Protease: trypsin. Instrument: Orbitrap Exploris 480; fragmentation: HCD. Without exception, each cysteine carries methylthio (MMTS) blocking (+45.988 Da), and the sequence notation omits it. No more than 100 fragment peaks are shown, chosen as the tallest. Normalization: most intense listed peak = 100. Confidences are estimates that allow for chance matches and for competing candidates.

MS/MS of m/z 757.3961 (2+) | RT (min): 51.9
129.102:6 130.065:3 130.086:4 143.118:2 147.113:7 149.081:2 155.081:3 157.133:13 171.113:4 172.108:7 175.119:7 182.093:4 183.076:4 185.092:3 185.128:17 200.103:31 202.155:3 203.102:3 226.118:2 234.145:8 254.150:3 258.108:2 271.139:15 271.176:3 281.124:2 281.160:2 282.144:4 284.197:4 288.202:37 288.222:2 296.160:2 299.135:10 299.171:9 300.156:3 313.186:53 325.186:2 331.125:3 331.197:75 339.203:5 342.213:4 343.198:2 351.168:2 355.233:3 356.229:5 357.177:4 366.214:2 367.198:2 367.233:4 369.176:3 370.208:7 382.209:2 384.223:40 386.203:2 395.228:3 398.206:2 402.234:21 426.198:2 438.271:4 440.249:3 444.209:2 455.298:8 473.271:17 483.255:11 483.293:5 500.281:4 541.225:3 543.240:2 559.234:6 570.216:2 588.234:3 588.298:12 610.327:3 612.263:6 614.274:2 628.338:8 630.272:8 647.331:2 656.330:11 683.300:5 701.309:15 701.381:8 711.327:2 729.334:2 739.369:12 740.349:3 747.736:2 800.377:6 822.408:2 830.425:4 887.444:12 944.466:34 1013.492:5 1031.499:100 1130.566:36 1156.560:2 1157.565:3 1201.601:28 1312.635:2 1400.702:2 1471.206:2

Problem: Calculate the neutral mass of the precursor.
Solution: Evaluating 2 × (m/z − 1.00728) gives 1512.778 Da.

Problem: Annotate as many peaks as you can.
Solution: y1-H2O 129.10; y1-NH3 130.09; internal AV-CO 143.12; y1 147.11; a2 157.13; internal AV 171.11; internal AQ-CO 172.11; internal PS 185.09; b2 185.13; internal AQ 200.10; y2 234.15; internal DAA 258.11; internal AQA 271.14; internal GEL-H2O 282.14; b3-NH3 296.16; internal QAV 299.17; internal GEL 300.16; b3 313.19; internal SGGE 331.13; y3 331.20; a4 356.23; internal GGEL 357.18; b4-H2O 366.21; b4-NH3 367.20; internal AQAV 370.21; b4 384.22; internal QAVS 386.20; y4 402.23; a5 455.30; y5 473.27; b5 483.29; y6 588.30; y14-H2O(2+) 656.33; y7 701.38; y8 830.43; y9 887.44; y10 944.47; y11-H2O 1013.49; y11 1031.50; y12 1130.57; y13 1201.60; y14-NH3 1312.64; y15 1400.70

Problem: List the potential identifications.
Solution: LAQAVSGGELDAAPSK [99%]